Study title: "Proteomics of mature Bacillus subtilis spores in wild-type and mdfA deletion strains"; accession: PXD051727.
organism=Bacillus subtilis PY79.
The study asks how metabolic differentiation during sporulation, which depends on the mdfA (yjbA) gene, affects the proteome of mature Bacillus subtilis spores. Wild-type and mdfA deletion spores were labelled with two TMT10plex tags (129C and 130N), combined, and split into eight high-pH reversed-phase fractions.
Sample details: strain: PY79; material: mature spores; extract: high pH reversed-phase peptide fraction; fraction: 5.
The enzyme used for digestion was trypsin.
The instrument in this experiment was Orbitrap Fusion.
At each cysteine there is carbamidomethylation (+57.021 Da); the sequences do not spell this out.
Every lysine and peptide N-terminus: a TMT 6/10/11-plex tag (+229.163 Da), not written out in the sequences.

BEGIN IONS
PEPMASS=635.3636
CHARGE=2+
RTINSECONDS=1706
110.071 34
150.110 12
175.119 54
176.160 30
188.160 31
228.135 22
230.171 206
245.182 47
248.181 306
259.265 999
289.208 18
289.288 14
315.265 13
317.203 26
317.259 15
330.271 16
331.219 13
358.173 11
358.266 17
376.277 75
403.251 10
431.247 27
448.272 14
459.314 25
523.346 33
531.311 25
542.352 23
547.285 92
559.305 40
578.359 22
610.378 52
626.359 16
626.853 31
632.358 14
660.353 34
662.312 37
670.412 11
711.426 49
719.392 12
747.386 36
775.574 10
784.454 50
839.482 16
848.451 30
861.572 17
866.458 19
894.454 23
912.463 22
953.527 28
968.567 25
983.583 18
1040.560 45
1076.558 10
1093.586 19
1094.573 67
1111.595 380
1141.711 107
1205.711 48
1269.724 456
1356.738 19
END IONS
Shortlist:
1. SNQTSFK - strong
Modifications: only the fixed ones
Chemical formula: C50[13C]8H94N12[15N]2O17
Precursor mass error: -0.3 ppm
Species: Bacillus subtilis
Measured neutral mass: 1268.713 Da
Cleavage: one end was not made by the enzyme
Residues whose order the peaks leave open: none
Ion assignments:
m/z 230.17: whole tag
m/z 289.21: a1
m/z 317.20: b1
m/z 358.27: y1-H2O
m/z 376.28: y1
m/z 403.25: a2
m/z 431.25: b2
m/z 523.35: y2
m/z 531.31: a3
m/z 559.31: b3
m/z 610.38: y3
m/z 626.36: precursor-H2O++
m/z 626.85: precursor-NH3++
m/z 632.36: a4
m/z 660.35: b4
m/z 711.43: y4
m/z 719.39: a5
m/z 747.39: b5
m/z 839.48: y5
m/z 866.46: a6
m/z 894.45: b6
m/z 953.53: y6
m/z 1269.72: precursor